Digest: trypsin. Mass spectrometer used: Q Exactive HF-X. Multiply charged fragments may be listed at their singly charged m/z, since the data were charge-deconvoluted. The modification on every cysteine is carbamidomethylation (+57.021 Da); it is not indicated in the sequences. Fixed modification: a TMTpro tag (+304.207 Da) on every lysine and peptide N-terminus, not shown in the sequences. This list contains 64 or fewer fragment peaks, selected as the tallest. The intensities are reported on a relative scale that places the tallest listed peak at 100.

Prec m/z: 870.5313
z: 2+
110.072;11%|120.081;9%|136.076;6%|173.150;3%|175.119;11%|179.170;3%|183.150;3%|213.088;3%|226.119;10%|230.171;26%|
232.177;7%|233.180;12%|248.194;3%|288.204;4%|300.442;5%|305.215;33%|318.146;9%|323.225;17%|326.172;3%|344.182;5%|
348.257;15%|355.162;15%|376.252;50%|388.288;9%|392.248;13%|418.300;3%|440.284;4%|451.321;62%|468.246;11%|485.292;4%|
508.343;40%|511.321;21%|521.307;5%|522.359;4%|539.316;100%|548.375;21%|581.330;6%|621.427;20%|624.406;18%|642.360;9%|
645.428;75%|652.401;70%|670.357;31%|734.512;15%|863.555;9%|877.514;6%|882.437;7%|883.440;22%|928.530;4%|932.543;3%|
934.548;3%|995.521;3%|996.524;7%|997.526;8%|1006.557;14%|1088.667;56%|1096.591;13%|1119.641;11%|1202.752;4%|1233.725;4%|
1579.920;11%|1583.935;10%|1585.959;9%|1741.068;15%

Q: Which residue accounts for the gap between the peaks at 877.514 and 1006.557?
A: For a gap of 129.043, the match is glutamate (E), with residue mass 129.043.

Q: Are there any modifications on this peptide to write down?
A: No modifications to list.

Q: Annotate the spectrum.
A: 136.076 = immonium Y | 226.119 = int(PQ) | 305.215 = tag ion | 348.257 = a1 | 355.162 = int(PQE) | 376.252 = b1 | 451.321 = y1 | 468.246 = int(LPQE) | 508.343 = y2 | 511.321 = a2 | 521.307 = b2-H2O | 539.316 = b2 | 581.330 = int(PQELL) | 621.427 = y3 | 624.406 = a3 | 652.401 = b3 | 734.512 = y4 | 863.555 = y5 | 877.514 = b5 | 1006.557 = b6 | 1088.667 = y7 | 1119.641 = b7

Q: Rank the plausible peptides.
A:
* AYLPQELLGK (prob. 99%)

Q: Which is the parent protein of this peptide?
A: Small ribosomal subunit protein mS29 (DAP3, P51398), residues 322 to 331.

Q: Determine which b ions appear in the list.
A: b1, b2, b3, b5, b6 and b7.

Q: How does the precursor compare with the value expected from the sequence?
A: From the calculated m/z, 870.5312, an error of +0.1 ppm follows.